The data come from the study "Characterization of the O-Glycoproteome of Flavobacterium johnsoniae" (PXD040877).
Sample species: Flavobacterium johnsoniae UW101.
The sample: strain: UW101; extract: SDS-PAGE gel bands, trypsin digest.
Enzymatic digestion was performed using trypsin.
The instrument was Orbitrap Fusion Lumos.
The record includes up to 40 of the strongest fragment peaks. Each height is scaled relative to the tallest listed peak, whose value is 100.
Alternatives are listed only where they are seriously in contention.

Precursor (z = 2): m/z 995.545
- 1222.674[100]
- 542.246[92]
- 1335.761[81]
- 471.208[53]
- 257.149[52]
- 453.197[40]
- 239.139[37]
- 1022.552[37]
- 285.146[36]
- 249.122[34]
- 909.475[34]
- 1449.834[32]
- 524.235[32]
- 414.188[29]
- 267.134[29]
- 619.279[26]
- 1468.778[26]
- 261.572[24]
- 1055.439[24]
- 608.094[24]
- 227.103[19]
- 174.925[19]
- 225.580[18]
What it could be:
1. [Acetyl]-ELEGAIISLIAQSSFNKK (0.40)
Assignments: 909.475 -> y8; 1022.552 -> y9; 1222.674 -> y11; 1335.761 -> y12; 285.146 -> b2; 414.188 -> b3; 471.208 -> b4; 542.246 -> b5; 267.134 -> b2-18; 453.197 -> b4-18; 524.235 -> b5-18; 257.149 -> a2